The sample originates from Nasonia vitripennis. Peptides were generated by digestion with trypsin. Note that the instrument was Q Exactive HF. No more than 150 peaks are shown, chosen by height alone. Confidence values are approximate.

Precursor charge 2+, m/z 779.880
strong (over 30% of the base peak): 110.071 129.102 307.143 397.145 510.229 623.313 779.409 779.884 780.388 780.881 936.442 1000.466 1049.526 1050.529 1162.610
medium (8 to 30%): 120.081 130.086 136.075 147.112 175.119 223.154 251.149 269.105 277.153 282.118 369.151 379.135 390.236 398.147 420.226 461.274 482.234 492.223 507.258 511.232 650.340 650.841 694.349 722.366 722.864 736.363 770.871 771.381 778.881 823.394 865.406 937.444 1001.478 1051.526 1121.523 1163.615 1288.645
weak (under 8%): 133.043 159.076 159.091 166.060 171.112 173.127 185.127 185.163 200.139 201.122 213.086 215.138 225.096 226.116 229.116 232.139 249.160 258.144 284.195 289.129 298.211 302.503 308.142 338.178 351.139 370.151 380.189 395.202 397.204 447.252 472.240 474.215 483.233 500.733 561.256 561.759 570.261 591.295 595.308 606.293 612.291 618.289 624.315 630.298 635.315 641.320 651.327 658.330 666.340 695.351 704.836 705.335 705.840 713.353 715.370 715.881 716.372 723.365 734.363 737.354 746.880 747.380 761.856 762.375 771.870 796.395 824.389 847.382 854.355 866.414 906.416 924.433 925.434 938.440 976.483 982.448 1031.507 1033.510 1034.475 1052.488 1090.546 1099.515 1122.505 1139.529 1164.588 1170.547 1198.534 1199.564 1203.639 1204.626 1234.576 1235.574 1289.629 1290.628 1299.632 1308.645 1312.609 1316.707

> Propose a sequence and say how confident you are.
DGSHILAETQSLC(cam)K
P(correct): 99%

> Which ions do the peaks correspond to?
147.112 [y1] | 307.143 [y2] | 420.226 [y3] | 507.258 [y4] | 635.315 [y5] | 736.363 [y6] | 865.406 [y7] | 936.442 [y8] | 1049.526 [y9] | 1162.610 [y10] | 650.340 [y11++] | 722.366 [y13++] | 397.145 [b4] | 510.229 [b5] | 623.313 [b6] | 694.349 [b7] | 823.394 [b8] | 924.433 [b9] | 1052.488 [b10] | 1139.529 [b11] | 129.102 [y1-H2O] | 130.086 [y1-NH3] | 289.129 [y2-H2O] | 618.289 [y5-NH3] | 1031.507 [y9-H2O] | 713.353 [y13-H2O++] | 379.135 [b4-H2O] | 492.223 [b5-H2O] | 1121.523 [b11-H2O] | 1122.505 [b11-NH3] | 369.151 [a4] | 482.234 [a5] | 770.871 [precursor-H2O++] | 173.127 [SL-CO internal] | 185.127 [LA internal] | 201.122 [SL internal] | 223.154 [HI-CO internal] | 225.096 [SH internal] | 251.149 [HI internal] | 282.118 [GSH internal] | 298.211 [ILA internal] | 395.202 [GSHI internal] | 110.071 [imm. H] | 133.043 [imm. C(cam)] | 370.151 [a4 isotope] | 398.147 [b4 isotope] | 483.233 [a5 isotope] | 511.232 [b5 isotope] | 624.315 [b6 isotope] | 650.841 [y11++ isotope] | 695.351 [b7 isotope] | 722.864 [y13++ isotope] | 723.365 [y13++ 2nd isotope] | 866.414 [y7 isotope] | 925.434 [b9 isotope] | 937.444 [y8 isotope] | 938.440 [y8 2nd isotope] | 1050.529 [y9 isotope] | 1051.526 [y9 2nd isotope] | 1163.615 [y10 isotope]

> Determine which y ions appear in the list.
y1, y2, y3, y4, y5, y6, y7, y8, y9, y10, y11 and y13.